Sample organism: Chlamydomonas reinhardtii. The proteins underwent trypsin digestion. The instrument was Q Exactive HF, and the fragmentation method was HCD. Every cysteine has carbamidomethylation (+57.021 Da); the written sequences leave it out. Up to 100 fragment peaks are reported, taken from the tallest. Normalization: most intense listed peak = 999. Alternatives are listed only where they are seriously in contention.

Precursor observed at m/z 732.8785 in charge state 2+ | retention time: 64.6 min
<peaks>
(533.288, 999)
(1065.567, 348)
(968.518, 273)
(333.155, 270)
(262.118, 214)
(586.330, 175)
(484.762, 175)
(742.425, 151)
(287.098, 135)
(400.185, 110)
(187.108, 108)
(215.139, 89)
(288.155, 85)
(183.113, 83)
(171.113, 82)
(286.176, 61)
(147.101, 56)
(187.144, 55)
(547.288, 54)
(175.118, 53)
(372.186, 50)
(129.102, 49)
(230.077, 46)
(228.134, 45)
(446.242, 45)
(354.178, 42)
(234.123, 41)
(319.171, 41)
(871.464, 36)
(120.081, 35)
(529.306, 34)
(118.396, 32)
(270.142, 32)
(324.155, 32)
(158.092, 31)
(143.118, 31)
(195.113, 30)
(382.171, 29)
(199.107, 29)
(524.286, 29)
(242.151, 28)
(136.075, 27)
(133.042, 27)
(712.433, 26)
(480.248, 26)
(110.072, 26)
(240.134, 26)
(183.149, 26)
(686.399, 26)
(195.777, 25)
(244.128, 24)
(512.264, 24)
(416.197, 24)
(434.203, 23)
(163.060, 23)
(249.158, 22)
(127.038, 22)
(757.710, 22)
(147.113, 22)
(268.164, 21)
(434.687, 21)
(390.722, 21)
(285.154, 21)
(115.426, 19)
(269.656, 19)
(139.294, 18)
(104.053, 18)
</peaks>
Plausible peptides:
  LGGGDPPEGVGPLGSR: very high
Bonds covered: 11 of 15; Protein match: Uncharacterized protein (CHLRE_01g022750v5, A0A2K3E663); Protein positions: 1759-1774; Taxon: Chlamydomonas reinhardtii; Measured neutral mass: 1463.742 Da
Annotated peaks: {"a2+": 143.118, "y1-NH3+": 158.092, "b2+": 171.113, "y1+": 175.118, "internal-PP": 195.113, "b3+": 228.134, "internal-GGD": 230.077, "internal-GPL": 268.164, "b4+": 285.154, "internal-GGGD": 287.098, "y3+": 319.171, "internal-PPE": 324.155, "a5+": 372.186, "b5-H2O+": 382.171, "b5+": 400.185, "internal-PPEGV": 480.248, "y10++": 484.762, "y11-H2O++": 524.286, "y5+": 529.306, "y11++": 533.288, "y6+": 586.330, "y8+": 742.425, "y9+": 871.464, "y10+": 968.518, "y11+": 1065.567}